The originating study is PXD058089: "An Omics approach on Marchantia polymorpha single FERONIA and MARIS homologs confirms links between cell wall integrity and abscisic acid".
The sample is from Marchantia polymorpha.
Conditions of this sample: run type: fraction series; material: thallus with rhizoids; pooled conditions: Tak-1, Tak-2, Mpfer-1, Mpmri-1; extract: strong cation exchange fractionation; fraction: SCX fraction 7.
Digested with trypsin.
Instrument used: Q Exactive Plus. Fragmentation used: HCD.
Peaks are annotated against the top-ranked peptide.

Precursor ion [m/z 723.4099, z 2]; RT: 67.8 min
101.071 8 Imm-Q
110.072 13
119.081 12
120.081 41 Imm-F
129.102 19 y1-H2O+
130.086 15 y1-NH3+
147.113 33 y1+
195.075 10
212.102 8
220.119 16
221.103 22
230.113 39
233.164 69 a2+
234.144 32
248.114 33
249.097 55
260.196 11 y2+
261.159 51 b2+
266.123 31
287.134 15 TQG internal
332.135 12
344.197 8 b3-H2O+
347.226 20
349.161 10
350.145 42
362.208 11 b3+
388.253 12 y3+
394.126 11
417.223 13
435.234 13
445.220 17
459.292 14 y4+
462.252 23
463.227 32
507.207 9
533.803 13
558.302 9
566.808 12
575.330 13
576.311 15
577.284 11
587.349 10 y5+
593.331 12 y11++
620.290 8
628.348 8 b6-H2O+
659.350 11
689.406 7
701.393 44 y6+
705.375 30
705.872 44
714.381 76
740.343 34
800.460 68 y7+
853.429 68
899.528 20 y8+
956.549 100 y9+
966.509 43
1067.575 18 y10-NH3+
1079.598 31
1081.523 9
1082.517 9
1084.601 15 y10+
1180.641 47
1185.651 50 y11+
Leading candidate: FLTQGVVNQAQLK
P(correct): 0.99
Precursor mass error: +1.0 ppm
Explained intensity: 40%
Bond coverage: 11 of 12
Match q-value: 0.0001
From protein: Serine aminopeptidase S33 domain-containing protein (AXG93_3137s1070, A0A176W3S4)
Residues: 487-499
Species: Marchantia polymorpha
Residues the ladder does not order: F1-L2
Likely co-fragmented peptide: QHTLIIYDDLSK, 2+, precursor 723.38. Ions: 234.144 (y2+); 266.123 (b2+); 347.226 (y3+); 462.252 (y4+); 577.284 (y5+); 740.343 (y6+); 853.429 (y7+); 966.509 (y8+); 1079.598 (y9+); 1180.641 (y10+)